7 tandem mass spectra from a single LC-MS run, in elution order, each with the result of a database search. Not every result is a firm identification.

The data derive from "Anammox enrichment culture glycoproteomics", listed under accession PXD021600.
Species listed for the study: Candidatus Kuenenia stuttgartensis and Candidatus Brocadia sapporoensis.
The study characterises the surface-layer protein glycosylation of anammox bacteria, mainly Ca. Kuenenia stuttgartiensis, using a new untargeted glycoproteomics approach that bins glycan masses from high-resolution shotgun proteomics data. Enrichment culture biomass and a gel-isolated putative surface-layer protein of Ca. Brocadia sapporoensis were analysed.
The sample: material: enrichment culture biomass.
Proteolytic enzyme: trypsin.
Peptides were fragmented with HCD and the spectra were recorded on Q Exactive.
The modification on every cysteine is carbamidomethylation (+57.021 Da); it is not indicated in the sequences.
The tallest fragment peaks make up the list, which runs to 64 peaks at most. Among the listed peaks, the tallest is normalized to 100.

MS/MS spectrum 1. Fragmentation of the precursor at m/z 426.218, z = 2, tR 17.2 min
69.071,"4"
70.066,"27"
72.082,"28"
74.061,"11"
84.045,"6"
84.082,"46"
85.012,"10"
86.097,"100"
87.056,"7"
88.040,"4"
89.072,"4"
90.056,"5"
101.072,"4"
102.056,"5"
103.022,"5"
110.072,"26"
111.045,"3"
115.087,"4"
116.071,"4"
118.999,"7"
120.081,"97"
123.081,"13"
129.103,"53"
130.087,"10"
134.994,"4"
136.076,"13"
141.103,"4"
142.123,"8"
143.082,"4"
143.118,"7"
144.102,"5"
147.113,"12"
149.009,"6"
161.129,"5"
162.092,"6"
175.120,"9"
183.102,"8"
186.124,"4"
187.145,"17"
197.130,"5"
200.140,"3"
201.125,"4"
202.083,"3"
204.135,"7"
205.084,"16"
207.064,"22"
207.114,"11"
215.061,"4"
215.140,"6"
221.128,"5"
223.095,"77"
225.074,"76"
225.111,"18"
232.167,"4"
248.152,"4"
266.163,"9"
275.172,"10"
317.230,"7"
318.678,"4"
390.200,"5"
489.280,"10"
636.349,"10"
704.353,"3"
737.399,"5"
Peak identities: 147.113 [y1 +K]; 204.135 [y2 +G]; 275.172 [y3 +A]; 390.200 [y4 +D]; 704.353 [y7 +SNL]; 129.103 [y1-18]; 130.087 [y1-17]; 186.124 [y2-18]; 207.114 [a2]; 84.082 [immonium K-17]; 86.097 [immonium L/I]; 87.056 [immonium N]; 88.040 [immonium D]; 120.081 [immonium F]
Candidate sequences:
* FSNLDAGK: leaning, 80%
Observed mass: 850.421 Da

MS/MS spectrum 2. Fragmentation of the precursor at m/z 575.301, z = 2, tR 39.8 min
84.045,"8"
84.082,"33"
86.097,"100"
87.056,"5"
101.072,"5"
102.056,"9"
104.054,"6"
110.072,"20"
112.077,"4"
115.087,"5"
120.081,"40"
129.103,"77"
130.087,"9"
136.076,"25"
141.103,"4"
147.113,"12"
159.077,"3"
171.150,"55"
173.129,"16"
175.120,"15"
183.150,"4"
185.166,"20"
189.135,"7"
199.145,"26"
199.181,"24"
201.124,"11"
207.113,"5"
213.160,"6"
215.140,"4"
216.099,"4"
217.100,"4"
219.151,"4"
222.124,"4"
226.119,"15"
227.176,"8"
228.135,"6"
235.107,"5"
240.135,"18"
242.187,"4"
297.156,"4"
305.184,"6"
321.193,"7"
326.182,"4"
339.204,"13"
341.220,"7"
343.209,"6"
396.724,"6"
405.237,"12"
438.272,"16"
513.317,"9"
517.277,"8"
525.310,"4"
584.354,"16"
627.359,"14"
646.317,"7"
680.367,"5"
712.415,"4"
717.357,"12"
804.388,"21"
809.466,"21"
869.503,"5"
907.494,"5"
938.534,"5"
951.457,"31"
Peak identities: 175.120 [y1 +R]; 517.277 [y4 +QAE(me)]; 646.317 [y5 +E]; 717.357 [y6 +A]; 804.388 [y7 +S]; 951.457 [y8 +F]; 199.145 [b2 +VV]; 171.150 [a2]; 84.045 [immonium E-18]; 101.072 [immonium Q]; 102.056 [immonium E]; 120.081 [immonium F]
Candidate sequences:
* VVFSAEQAE(me)R: leaning, 75%
* VVFSAEQAER(me): doubtful, 10%
Observed mass: 1148.587 Da

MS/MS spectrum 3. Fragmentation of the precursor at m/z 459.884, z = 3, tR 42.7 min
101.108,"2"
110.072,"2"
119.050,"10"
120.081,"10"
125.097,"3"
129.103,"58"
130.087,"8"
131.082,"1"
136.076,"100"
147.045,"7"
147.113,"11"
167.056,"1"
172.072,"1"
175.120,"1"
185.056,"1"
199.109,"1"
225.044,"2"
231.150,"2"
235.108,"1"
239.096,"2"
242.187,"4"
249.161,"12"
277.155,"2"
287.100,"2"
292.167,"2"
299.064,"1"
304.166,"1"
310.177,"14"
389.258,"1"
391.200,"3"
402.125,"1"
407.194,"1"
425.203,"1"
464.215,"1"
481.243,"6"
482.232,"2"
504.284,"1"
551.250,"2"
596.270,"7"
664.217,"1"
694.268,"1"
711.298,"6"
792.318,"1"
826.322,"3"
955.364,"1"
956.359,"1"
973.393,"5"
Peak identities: 147.113 [y1 +K]; 310.177 [y2 +Y]; 481.243 [y4 +GN]; 596.270 [y5 +D]; 711.298 [y6 +N(deam)]; 826.322 [y7 +D]; 973.393 [y8 +F]; 551.250 [y9^2 +K]; 277.155 [b2 +YL]; 129.103 [y1-18]; 130.087 [y1-17]; 292.167 [y2-18]; 407.194 [y3-17]; 464.215 [y4-17]; 694.268 [y6-17]; 956.359 [y8-17]; 249.161 [a2]; 172.072 [internal-GN]; 242.187 [internal-LK]; 287.100 [internal-DGN]; 389.258 [internal-LKF]; 391.200 [internal-KFD]; 402.125 [internal-N(deam)DGN]; 504.284 [internal-LKFD]; 101.108 [immonium K]; 120.081 [immonium F]; 136.076 [immonium Y]
Candidate sequences:
* YLKFDN(deam)DGNYK: leaning, 80%
* YLKFDNDGN(deam)YK: doubtful, 15%
Observed mass: 1376.630 Da

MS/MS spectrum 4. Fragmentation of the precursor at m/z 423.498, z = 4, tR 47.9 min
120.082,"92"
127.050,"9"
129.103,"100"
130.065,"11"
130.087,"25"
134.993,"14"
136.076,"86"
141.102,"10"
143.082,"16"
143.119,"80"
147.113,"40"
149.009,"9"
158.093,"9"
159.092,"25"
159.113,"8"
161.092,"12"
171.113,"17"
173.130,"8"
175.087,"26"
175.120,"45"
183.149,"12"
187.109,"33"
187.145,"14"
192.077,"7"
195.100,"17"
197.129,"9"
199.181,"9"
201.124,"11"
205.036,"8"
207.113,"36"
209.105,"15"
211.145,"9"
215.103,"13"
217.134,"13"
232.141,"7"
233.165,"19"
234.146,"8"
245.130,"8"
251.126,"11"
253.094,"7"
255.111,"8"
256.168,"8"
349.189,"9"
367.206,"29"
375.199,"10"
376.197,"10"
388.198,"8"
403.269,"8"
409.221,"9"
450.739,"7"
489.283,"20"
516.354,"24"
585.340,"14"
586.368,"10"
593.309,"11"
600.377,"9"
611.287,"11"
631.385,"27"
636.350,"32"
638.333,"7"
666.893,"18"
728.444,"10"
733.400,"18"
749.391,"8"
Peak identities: no ion series assigned
Candidate sequences: no confident match
Observed mass: 1689.963 Da

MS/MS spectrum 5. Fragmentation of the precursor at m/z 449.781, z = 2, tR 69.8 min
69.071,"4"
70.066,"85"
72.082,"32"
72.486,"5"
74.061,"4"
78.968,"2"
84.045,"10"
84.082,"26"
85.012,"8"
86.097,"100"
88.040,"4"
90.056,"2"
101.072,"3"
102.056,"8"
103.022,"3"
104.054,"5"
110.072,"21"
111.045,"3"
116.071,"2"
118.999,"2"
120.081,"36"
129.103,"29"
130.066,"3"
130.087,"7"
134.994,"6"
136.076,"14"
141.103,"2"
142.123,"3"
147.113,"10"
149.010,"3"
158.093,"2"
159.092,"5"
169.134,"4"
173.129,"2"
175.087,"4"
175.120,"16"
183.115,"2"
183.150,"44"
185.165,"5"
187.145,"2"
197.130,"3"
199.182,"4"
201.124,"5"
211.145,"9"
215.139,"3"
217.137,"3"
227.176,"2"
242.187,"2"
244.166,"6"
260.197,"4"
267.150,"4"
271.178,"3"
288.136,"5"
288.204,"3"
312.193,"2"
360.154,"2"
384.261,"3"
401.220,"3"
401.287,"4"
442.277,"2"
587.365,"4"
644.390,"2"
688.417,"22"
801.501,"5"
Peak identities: 175.120 [y1 +R]; 288.204 [y2 +I]; 401.287 [y3 +L]; 587.365 [y4 +W]; 688.417 [y5 +T]; 801.501 [y6 +I]; 211.145 [b2 +PI]; 312.193 [b3 +T]; 158.093 [y1-17]; 271.178 [y2-17]; 384.261 [y3-17]; 183.150 [a2]; 187.145 [internal-IT-28]; 197.130 [internal-IT-18]; 199.182 [internal-LI-28]; 215.139 [internal-IT]; 227.176 [internal-LI]; 288.136 [internal-TW]; 401.220 [internal-ITW]; 70.066 [immonium P]; 74.061 [immonium T]; 86.097 [immonium L/I]; 159.092 [immonium W]
Candidate sequences:
* PITWLIR: fairly confident, 90%
PTMs: none
Observed mass: 897.547 Da

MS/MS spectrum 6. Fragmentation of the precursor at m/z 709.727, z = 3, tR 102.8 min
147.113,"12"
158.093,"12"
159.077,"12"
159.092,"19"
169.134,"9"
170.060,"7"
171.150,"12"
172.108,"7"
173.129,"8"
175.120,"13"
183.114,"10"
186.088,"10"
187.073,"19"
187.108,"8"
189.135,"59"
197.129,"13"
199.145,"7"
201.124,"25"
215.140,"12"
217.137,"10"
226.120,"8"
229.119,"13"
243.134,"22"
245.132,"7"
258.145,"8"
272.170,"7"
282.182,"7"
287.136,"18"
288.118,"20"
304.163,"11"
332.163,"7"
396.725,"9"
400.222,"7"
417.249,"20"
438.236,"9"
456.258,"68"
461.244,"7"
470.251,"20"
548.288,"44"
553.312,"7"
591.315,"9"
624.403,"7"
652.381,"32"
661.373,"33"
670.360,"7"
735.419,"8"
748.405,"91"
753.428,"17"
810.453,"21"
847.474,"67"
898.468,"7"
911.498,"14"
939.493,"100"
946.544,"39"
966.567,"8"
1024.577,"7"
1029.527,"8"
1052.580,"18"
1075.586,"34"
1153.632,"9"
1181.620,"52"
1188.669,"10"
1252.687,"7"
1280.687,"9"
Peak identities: 175.120 [y1 +R]; 304.163 [y2 +D(me)]; 417.249 [y3 +I]; 548.288 [y4 +M]; 661.373 [y5 +L]; 748.405 [y6 +S]; 847.474 [y7 +V]; 946.544 [y8 +V]; 1075.586 [y9 +E]; 1188.669 [y10 +I]; 456.258 [b4]; 553.312 [b5 +P]; 652.381 [b6 +V]; 753.428 [b7 +T]; 810.453 [b8 +G]; 939.493 [b9 +E]; 470.251 [b9^2]; 1052.580 [b10 +I]; 1181.620 [b11 +E]; 591.315 [b11^2]; 1280.687 [b12 +V]; 158.093 [y1-17]; 287.136 [y2-17]; 400.222 [y3-17]; 735.419 [b7-18]; 396.725 [b8-18^2]; 461.244 [b9-18^2]; 911.498 [a9]; 1024.577 [a10]; 1153.632 [a11]; 1252.687 [a12]; 159.077 [internal-TG]; 169.134 [internal-PV-28]; 171.150 [internal-VV-28]; 173.129 [internal-VT-28]; 183.114 [internal-VT-18]; 187.073 [internal-GE]; 187.108 [internal-VS]; 197.129 [internal-PV]; 199.145 [internal-VV]; 201.124 [internal-VT]; 215.140 [internal-EI-28]; 217.137 [internal-LM-28]; 229.119 [internal-ID]; 243.134 [internal-EI]; 245.132 [internal-LM]; 258.145 [internal-VTG]; 288.118 [internal-TGE]; 332.163 [internal-SLM]
Candidate sequences:
* ARIDPVTGEIEVVSLMID(me)R: tentative, 45%
* ARIDPVTGEIEVVSLMIDR(me): tentative, 45%
Observed mass: 2126.159 Da

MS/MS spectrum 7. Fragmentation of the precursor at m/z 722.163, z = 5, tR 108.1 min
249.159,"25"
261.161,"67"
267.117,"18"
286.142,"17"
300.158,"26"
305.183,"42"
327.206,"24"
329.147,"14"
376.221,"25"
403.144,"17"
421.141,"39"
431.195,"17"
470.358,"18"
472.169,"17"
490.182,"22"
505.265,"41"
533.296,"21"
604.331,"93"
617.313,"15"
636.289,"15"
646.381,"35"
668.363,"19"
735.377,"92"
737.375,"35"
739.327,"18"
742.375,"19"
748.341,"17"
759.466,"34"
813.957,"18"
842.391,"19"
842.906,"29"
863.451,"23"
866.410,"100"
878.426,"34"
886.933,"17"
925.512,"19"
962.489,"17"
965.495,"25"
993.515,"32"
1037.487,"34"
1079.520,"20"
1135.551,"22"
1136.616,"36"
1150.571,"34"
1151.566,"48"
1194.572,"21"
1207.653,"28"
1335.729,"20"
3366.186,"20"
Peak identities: 305.183 [y3 +SAK]; 376.221 [y4 +A]; 505.265 [y5 +E]; 604.331 [y6 +V]; 735.377 [y7 +M]; 866.410 [y8 +M]; 965.495 [y9 +V]; 1151.566 [y11 +DA]; 261.161 [b2 +FI]; 1136.616 [b10]; 1207.653 [b11 +A]; 1335.729 [b12 +Q]; 668.363 [b12^2]; 878.426 [b16^2]; 286.142 [internal-DAV]; 300.158 [internal-VEA]; 421.141 [internal-SSMD]; 431.195 [internal-MVEA]
Candidate sequences:
* FIINPTHAELAQSSMDIVISGTEDAVMMVEASAK picked at isotope +1: fairly confident, 90%
PTMs: none
Observed mass: 3605.779 Da (M+1 peak)